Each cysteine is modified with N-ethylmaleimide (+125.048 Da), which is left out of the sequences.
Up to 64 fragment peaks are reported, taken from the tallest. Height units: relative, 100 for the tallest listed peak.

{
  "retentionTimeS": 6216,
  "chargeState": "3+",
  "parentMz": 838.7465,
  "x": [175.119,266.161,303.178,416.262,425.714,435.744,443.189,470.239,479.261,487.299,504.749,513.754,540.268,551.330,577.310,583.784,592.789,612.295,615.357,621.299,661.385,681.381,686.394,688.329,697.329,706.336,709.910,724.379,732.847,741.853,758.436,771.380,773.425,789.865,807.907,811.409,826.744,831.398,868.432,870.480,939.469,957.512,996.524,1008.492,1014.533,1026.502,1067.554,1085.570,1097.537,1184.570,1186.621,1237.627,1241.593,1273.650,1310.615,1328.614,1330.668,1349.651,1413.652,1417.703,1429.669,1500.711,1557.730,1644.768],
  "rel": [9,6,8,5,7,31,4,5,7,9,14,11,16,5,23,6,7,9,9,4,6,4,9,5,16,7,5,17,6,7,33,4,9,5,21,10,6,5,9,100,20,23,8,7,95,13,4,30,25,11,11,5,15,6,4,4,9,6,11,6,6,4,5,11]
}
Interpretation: RYSAVFSGASASGSTAGSPSAQALQR 0.99
Elemental formula: C105H168N34O38
Species: Drosophila melanogaster
Order not fixed by the main ion series: R1-V5
Assignments: 175.12 = y1, 303.18 = y2, 416.26 = y3, 425.71 = b8-H2O++, 435.74 = y8++, 470.24 = b9++, 479.26 = y9++, 487.30 = y4, 504.75 = b10-H2O++, 513.75 = b10++, 540.27 = b11-H2O++, 577.31 = b5, 583.78 = b12-H2O++, 592.79 = b12++, 612.30 = b13-H2O++, 615.36 = y5, 621.30 = b13++, 686.39 = y6, 706.34 = b15-H2O++, 724.38 = b6, 741.85 = b16-H2O++, 773.43 = y7, 811.41 = b7, 868.43 = b8, 870.48 = y8, 939.47 = b9, 957.51 = y9, 996.52 = y10-H2O, 1008.49 = b10-H2O, 1014.53 = y10, 1026.50 = b10, 1067.55 = y11-H2O, 1085.57 = y11, 1097.54 = b11, 1184.57 = b12, 1186.62 = y12, 1241.59 = b13, 1273.65 = y13, 1310.62 = b14-H2O, 1328.61 = b14, 1330.67 = y14, 1417.70 = y15, 1429.67 = b15, 1500.71 = b16, 1557.73 = b17, 1644.77 = b18

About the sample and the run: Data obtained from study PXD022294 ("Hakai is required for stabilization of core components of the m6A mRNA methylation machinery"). Material from Drosophila melanogaster was analysed. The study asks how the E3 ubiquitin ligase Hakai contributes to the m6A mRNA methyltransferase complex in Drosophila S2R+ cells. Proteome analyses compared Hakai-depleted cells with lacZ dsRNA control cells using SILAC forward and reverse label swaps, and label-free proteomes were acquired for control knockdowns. Experimental condition: strain: S2R+; material: cells; genotype: control knockdown (lacZ dsRNA). Proteins were digested with trypsin. Spectra were recorded on Q Exactive Plus using HCD fragmentation.